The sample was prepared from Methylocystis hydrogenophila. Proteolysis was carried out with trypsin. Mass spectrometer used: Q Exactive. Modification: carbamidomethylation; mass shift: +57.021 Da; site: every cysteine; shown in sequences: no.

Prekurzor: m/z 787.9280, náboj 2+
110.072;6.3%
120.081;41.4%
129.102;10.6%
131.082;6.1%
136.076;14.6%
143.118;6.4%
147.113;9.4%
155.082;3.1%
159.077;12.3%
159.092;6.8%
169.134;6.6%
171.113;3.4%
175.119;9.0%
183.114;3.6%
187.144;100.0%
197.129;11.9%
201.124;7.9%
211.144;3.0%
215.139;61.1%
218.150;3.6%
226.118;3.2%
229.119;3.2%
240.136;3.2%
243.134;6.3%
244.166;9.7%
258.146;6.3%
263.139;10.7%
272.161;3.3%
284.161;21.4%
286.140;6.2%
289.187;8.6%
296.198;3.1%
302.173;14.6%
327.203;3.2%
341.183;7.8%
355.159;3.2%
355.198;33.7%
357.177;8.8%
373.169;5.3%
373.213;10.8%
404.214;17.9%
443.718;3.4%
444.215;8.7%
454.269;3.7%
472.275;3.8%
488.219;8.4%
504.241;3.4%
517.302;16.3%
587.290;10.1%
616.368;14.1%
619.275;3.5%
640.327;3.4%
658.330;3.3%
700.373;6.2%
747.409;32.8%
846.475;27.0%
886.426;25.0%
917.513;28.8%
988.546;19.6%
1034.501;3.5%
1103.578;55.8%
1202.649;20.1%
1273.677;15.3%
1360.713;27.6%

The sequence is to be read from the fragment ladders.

In neutral form, the 2+ precursor at m/z 787.9280 has a mass of 1573.841 Da.

Reading the y ions from the C-terminus, with water plus a proton (19.018) as the start:
y1 147.113: +128.095 = K
y2 218.150: +71.037 = A
y3 289.187: +71.037 = A
y4 404.214: +115.027 = D
y5 517.302: +113.088 = L/I
y6 616.368: +99.066 = V
y7 747.409: +131.041 = M
y8 846.475: +99.066 = V
y9 917.513: +71.038 = A
y10 988.546: +71.033 = A
y11 1103.578: +115.032 = D
y12 1202.649: +99.071 = V
y13 1273.677: +71.028 = A
y14 1360.713: +87.036 = S
The whole peptide (MH+) lies 214.14 above the last y ion, matching a gap that could be L/I + T

b series, read from the N-terminus, beginning at a proton (1.007):
b2 215.139: +214.132 = a gap that could be L/I + T
b3 302.173: +87.034 = S
b4 373.213: +71.040 = A
b5 472.275: +99.062 = V

From these steps alone: [214.132]SAVDAAVMVLDAAK. Any L could be I.

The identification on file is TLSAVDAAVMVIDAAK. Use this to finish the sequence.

214.132 Da is TL, whose residues add up to 214.132.
The whole peptide comes to 1573.839 Da, against 1573.841 measured.

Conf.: very strong, 99%
Peak identities: y1 (147.113) | y2 (218.150) | y3 (289.187) | y4 (404.214) | y5 (517.302) | y6 (616.368) | y7 (747.409) | y8 (846.475) | y9 (917.513) | y10 (988.546) | y11 (1103.578) | y12 (1202.649) | y13 (1273.677) | y14 (1360.713) | b2 (215.139) | b3 (302.173) | b4 (373.213) | b5 (472.275) | y1-H2O (129.102) | y2-NH3 (201.124) | y3-NH3 (272.161) | b2-H2O (197.129) | b3-H2O (284.161) | b4-H2O (355.198) | b5-H2O (454.269) | b7-H2O (640.327) | a2 (187.144) | internal SA-CO (131.082) | internal AV-CO (143.118) | internal SA (159.077) | internal AV (171.113) | internal ID (229.119) | internal SAV-H2O (240.136) | internal SAV (258.146) | internal AVD (286.140) | internal AVDA (357.177)